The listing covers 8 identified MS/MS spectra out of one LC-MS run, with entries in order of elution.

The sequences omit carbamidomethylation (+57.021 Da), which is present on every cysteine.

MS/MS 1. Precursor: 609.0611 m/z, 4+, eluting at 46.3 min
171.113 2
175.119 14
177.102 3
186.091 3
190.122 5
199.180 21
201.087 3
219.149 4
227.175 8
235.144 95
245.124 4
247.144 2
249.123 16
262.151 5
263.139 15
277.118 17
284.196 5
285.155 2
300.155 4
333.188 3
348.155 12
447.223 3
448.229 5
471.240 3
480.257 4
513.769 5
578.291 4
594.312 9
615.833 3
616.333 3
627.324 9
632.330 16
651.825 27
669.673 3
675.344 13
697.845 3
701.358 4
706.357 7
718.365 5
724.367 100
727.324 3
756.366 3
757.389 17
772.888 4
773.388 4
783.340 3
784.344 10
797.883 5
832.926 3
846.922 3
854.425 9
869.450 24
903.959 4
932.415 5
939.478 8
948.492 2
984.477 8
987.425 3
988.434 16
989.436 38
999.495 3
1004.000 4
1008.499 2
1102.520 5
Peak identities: y1+ +R at 175.119; y2+ +S at 262.151; y3+ +A at 333.188; y4+ +F at 480.257; y5+ +F at 627.324; y6+ +E at 756.366; y7+ +L at 869.450; y8+ +D at 984.477; y11++ +RRD at 706.357; y11+++ at 471.240; y16+++ at 632.330; y17+++ +E at 675.344; y18+++ +F at 724.367; y19+++ +V at 757.389; b2+ +YV at 263.139; b15++ at 903.959; y11-NH3++ at 697.845; y13-NH3++ at 797.883; y14-NH3++ at 854.425; y16-NH3++ at 939.478; y17-NH3++ at 1004.000; a2+ at 235.144; internal-AV at 171.113; internal-EA at 201.087; internal-VF-CO at 219.149; internal-VF at 247.144; internal-FE-CO at 249.123; internal-FE at 277.118; internal-AVL at 284.196; internal-EAV at 300.155; internal-FEA at 348.155; internal-VFEA at 447.223
Assignment: YVFEAVLAERRDDLEFFASR
Match confidence: 0.99
Mods: none
Elemental formula: C111H165N29O33
Precursor mass error: +1.2 ppm
Measured neutral mass: 2432.215 Da

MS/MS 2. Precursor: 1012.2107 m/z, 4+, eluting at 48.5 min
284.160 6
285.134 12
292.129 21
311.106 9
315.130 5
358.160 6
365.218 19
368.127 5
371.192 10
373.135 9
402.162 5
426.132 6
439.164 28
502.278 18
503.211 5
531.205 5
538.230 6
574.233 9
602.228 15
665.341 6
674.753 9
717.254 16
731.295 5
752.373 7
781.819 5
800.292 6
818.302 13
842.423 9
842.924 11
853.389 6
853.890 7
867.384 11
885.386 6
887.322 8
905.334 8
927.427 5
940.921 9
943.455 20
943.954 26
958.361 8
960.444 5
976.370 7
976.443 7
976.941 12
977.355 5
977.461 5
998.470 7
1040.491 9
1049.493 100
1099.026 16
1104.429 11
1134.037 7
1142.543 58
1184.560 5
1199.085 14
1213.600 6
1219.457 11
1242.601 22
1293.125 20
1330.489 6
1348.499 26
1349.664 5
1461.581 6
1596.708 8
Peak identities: y3+ +FAK at 365.218; y4+ +H at 502.278; y5+ +Y at 665.341; y6+ +S at 752.373; y11+ at 1213.600; y14++ +RQW at 842.423; y16++ +SD at 943.455; y18++ +PD at 1049.493; y19++ +V at 1099.026; y20++ +S at 1142.543; y21++ +I at 1199.085; y22++ +S at 1242.601; y23++ +T at 1293.125; y24++ +L at 1349.664; b3+ +AGY at 292.129; b4+ +M(ox) at 439.164; b5+ +Y at 602.228; b6+ +D at 717.254; b7+ +T at 818.302; b8+ +S at 905.334; b9+ +A at 976.370; b10+ +Q at 1104.429; b11+ +D at 1219.457; b12+ +E at 1348.499; b13+ +L at 1461.581; y18-H2O++ at 1040.491; y20-NH3++ at 1134.037; b5-CH4SO+ at 538.230; b7-H2O+ at 800.292; b8-H2O+ at 887.322; b9-H2O+ at 958.361; b12-H2O+ at 1330.489; a5+ at 574.233; internal-SVP at 284.160; internal-HF at 285.134; internal-YM(ox) at 311.106; internal-AQD at 315.130; internal-DEL at 358.160; internal-GYM(ox) at 368.127; internal-QDE at 373.135; internal-SAQD at 402.162; internal-M(ox)YD at 426.132; y14++ isotope at 842.924; y16++ isotope at 943.954
Assignment: AGYM(ox)YDTSAQDELTSISVPDSDRQWLSGGFSYHFAK
Match confidence: 0.99
Mods: oxidation on M4
Elemental formula: C179H257N45O61S
Precursor mass error: +0.6 ppm
Measured neutral mass: 4044.814 Da

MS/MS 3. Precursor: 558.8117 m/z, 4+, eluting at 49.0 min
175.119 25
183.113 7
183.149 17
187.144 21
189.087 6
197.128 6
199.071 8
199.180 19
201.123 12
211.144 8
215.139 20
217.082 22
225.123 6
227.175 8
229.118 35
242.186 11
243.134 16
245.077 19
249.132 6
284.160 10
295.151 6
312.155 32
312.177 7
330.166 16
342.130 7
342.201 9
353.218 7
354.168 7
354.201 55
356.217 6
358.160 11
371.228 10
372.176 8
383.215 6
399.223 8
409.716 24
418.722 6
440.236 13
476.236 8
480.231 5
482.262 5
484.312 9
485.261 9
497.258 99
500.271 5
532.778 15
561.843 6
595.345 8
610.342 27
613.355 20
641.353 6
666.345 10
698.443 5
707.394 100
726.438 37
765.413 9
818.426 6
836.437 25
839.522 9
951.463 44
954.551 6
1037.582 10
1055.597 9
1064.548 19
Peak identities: y1+ +R at 175.119; y2+ +H at 312.177; y3+ +A at 383.215; y4+ +G at 440.236; y5+ +G at 497.258; y5++ at 249.132; y6+ +L at 610.342; y7+ +P at 707.394; y7++ at 354.201; y8+ +E at 836.437; y8++ at 418.722; y9+ +D at 951.463; y9++ at 476.236; y10+ +I at 1064.548; y10++ at 532.778; b2+ +LK at 242.186; b3+ +E at 371.228; b4+ +L at 484.312; b5+ +E at 613.355; b6+ +L at 726.438; b7+ +I at 839.522; b8+ +D at 954.551; b9+ +T at 1055.597; y2-NH3+ at 295.151; y5-NH3+ at 480.231; y8-H2O+ at 818.426; y8-H2O++ at 409.716; b3-H2O+ at 353.218; b5-H2O+ at 595.345; b9-H2O+ at 1037.582; a6+ at 698.443; internal-PL-CO at 183.149; internal-TI-CO at 187.144; internal-DT-CO at 189.087; internal-TI-H2O at 197.128; internal-DT-H2O at 199.071; internal-LI-CO at 199.180; internal-ID-CO at 201.123; internal-PL at 211.144; internal-TI at 215.139; internal-DT at 217.082; internal-EL-H2O at 225.123; internal-LI at 227.175; internal-ID at 229.118; internal-EL at 243.134; internal-DE at 245.077; internal-IDT-H2O at 312.155; internal-IDT at 330.166; internal-DEP at 342.130; internal-LID at 342.201; internal-ELE-H2O at 354.168; internal-LEL at 356.217; internal-IDE at 358.160; internal-ELE at 372.176; internal-ELEL at 485.261; internal-KELE at 500.271
Assignment: LKELELIDTIIDEPLGGAHR
Match confidence: 0.99
Mods: none
Elemental formula: C99H166N26O32
Precursor mass error: +0.7 ppm
Measured neutral mass: 2231.218 Da

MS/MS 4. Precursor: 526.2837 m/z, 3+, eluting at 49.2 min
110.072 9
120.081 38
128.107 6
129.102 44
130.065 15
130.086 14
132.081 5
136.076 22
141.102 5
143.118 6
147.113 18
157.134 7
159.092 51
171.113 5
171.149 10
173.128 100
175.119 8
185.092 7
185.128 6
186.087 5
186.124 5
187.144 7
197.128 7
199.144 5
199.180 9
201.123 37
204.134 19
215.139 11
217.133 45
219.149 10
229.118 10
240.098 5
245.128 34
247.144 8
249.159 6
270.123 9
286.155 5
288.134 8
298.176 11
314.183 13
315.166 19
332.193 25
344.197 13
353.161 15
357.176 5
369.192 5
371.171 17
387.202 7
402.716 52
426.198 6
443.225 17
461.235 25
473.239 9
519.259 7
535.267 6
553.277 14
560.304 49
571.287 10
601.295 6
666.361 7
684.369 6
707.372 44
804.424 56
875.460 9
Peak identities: y1+ +K at 147.113; y2+ +G at 204.134; y3+ +Q at 332.193; y4+ +E at 461.235; y5+ +V at 560.304; y6+ +F at 707.372; y7+ +P at 804.424; y7++ at 402.716; y8+ +A at 875.460; b2+ +TV at 201.123; b3+ +W at 387.202; y1-H2O+ at 129.102; y1-NH3+ at 130.086; y2-H2O+ at 186.124; y3-H2O+ at 314.183; y3-NH3+ at 315.166; y4-H2O+ at 443.225; b3-H2O+ at 369.192; b5-H2O+ at 571.287; b6-H2O+ at 684.369; a2+ at 173.128; internal-LA-CO at 157.134; internal-LA at 185.128; internal-QG at 186.087; internal-TL-CO at 187.144; internal-TL-H2O at 197.128; internal-TL at 215.139; internal-PF-CO at 217.133; internal-FV-CO at 219.149; internal-VE at 229.118; internal-PF at 245.128; internal-FV at 247.144; internal-WT-H2O at 270.123; internal-VW at 286.155; internal-WT at 288.134; internal-PFV at 344.197; internal-VEQ at 357.176; internal-PFVE at 473.239; internal-PFVEQ at 601.295; Imm-F at 120.081; Imm-W at 159.092
Assignment: TVWTTLAPFVEQGK
Match confidence: 0.99
Mods: none
Elemental formula: C74H113N17O21
Precursor mass error: -0.3 ppm
Measured neutral mass: 1575.829 Da

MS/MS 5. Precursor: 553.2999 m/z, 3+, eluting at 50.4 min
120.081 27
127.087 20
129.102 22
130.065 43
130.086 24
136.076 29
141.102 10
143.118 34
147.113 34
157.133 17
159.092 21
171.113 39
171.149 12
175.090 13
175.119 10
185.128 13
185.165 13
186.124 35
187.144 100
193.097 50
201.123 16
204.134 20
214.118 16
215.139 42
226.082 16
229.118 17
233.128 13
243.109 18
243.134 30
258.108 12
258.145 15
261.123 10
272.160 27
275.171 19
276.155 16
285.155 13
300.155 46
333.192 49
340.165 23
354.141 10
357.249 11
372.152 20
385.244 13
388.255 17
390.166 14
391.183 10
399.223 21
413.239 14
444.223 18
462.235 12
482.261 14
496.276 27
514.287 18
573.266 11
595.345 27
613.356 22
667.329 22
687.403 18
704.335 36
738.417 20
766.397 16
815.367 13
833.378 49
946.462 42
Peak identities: y1+ +K at 147.113; y2+ +W at 333.192; y3+ +E at 462.235; y5+ +NQ at 704.335; y6+ +E at 833.378; y7+ +L at 946.462; b2+ +TL at 215.139; b3+ +G at 272.160; b4+ +L at 385.244; b5+ +E at 514.287; b6+ +V at 613.356; y1-H2O+ at 129.102; y1-NH3+ at 130.086; y3-H2O+ at 444.223; y4-NH3+ at 573.266; y6-H2O+ at 815.367; b5-H2O+ at 496.276; b6-H2O+ at 595.345; a2+ at 187.144; a4+ at 357.249; internal-GLE at 300.155; internal-ENQ-H2O at 354.141; internal-ENQ at 372.152; internal-GLEV at 399.223; internal-LGLE at 413.239; Imm-W at 159.092
Assignment: TLGLEVVLENQEWK
Match confidence: 0.99
Mods: none
Elemental formula: C75H120N18O24
Precursor mass error: +3.4 ppm
Measured neutral mass: 1656.878 Da

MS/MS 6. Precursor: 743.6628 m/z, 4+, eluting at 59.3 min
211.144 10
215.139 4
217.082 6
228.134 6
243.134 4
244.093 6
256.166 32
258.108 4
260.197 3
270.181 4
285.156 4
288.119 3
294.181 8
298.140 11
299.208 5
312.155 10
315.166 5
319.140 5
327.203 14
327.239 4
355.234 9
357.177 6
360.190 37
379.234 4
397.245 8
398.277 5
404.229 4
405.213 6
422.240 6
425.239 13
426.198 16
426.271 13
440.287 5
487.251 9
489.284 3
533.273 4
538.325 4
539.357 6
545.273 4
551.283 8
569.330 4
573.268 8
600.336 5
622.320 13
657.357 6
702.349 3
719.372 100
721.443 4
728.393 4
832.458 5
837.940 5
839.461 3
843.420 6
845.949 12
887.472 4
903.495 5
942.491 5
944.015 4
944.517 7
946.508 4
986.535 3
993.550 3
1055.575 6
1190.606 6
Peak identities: y2+ +FK at 294.181; y3+ +Q at 422.240; y4+ +E at 551.283; y5+ +A at 622.320; y6+ +P at 719.372; y6++ at 360.190; y7+ +I at 832.458; y8+ +A at 903.495; y11+ +SEA at 1190.606; y16++ at 837.940; y17++ +V at 887.472; y18++ +L at 944.015; y19++ +V at 993.550; b3+ +GVV at 256.166; b4+ +V at 355.234; b5+ +A at 426.271; b6+ +I at 539.357; b9+ +ENG at 839.461; b10+ +F at 986.535; y3-H2O+ at 404.229; y3-NH3+ at 405.213; y4-H2O+ at 533.273; y6-NH3+ at 702.349; a4+ at 327.239; a5+ at 398.277; internal-IP at 211.144; internal-IE-CO at 215.139; internal-SE at 217.082; internal-IE at 243.134; internal-EN at 244.093; internal-EQ at 258.108; internal-VVA at 270.181; internal-SEA at 288.119; internal-PAE at 298.140; internal-GLK at 299.208; internal-NGF at 319.140; internal-IEN at 357.177; internal-PAEQ at 426.198; internal-PAEQF at 573.268; y18++ isotope at 944.517
Assignment: GVVVAIENGFVLVDAGLKSEAAIPAEQFK
Match confidence: 0.99
Mods: none
Elemental formula: C136H219N33O41
Precursor mass error: +5.2 ppm
Measured neutral mass: 2970.622 Da

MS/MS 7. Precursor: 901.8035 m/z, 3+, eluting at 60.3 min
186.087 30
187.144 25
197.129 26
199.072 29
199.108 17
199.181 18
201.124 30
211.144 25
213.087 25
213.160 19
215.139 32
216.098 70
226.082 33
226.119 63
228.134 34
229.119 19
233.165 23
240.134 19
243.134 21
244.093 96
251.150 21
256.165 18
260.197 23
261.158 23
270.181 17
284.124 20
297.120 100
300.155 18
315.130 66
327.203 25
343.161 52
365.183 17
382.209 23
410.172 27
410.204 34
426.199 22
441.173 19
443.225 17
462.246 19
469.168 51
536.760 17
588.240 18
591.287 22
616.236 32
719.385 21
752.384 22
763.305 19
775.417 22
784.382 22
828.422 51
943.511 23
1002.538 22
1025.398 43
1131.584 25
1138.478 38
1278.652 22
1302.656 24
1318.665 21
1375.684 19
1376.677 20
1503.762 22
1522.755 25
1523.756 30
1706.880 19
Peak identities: y2+ +LK at 260.197; y3++ +L at 187.144; y12+ at 1375.684; y13+ +F at 1522.755; y15+ +AI at 1706.880; b2+ +NE at 244.093; b3+ +V at 343.161; b2-H2O+ at 226.082; b4-H2O+ at 426.199; a2+ at 216.098; internal-NVL at 327.203; y12+ isotope at 1376.677; y13+ isotope at 1523.756
Assignment: NEVTGANVLVAIFSEQESHAAYLLK
Match confidence: 0.90
Mods: none
Elemental formula: C121H191N31O39
Precursor mass error: -1.1 ppm
Measured neutral mass: 2702.389 Da

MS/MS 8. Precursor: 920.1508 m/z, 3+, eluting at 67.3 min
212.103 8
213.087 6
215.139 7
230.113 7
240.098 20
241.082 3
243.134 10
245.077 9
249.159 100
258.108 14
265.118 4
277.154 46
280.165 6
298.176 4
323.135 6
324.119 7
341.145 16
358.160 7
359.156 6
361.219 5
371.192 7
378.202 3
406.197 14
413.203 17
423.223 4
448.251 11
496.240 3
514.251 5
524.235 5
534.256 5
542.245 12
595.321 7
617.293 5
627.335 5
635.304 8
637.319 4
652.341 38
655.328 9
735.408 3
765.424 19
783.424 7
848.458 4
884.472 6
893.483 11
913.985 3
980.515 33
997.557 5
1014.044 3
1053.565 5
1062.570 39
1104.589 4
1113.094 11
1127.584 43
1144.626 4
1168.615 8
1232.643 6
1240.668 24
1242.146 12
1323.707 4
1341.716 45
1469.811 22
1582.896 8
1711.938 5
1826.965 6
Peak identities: y3+ +SVR at 361.219; y4+ +S at 448.251; y5+ +F at 595.321; y6+ +G at 652.341; y7+ +L at 765.424; y8+ +Q at 893.483; y9+ +S at 980.515; y10+ +F at 1127.584; y11+ +L at 1240.668; y12+ +T at 1341.716; y13+ +K at 1469.811; y13++ at 735.408; y14+ +L at 1582.896; y15+ +E at 1711.938; y16+ +D at 1826.965; y16++ at 913.985; y18++ +SI at 1014.044; y19++ +P at 1062.570; y20++ +T at 1113.094; b2+ +YL at 277.154; b3+ +E at 406.197; b4+ +Q at 534.256; b5+ +T at 635.304; y12-H2O+ at 1323.707; y19-H2O++ at 1053.565; y20-NH3++ at 1104.589; y21-NH3++ at 1168.615; y22-H2O++ at 1232.643; b5-H2O+ at 617.293; a2+ at 249.159; a3+ at 378.202; internal-QT-H2O at 212.103; internal-TL at 215.139; internal-QT at 230.113; internal-EQ-H2O at 240.098; internal-LE at 243.134; internal-DE at 245.077; internal-EQ at 258.108; internal-PSI-H2O at 280.165; internal-PSI at 298.176; internal-EQT-H2O at 341.145; internal-IDE at 358.160; internal-EQT at 359.156; internal-LEQ at 371.192; internal-PSID at 413.203; internal-PSIDE at 542.245; internal-PSIDEL at 655.328
Assignment: YLEQTPSIDELKTLFSQLGFSSVR
Match confidence: 0.99
Mods: none
Elemental formula: C125H196N30O40
Precursor mass error: +2.9 ppm
Measured neutral mass: 2757.431 Da

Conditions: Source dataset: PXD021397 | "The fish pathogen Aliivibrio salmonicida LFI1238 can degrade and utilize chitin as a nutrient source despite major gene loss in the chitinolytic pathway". This one is from Aliivibrio salmonicida LFI1238. Sample details: strain: LFI1238; medium: minimal medium with 1% beta-chitin as sole carbon source; time: mid-exponential phase. Digestion protease: trypsin. Fragmentation was carried out by HCD, with Q Exactive as the instrument.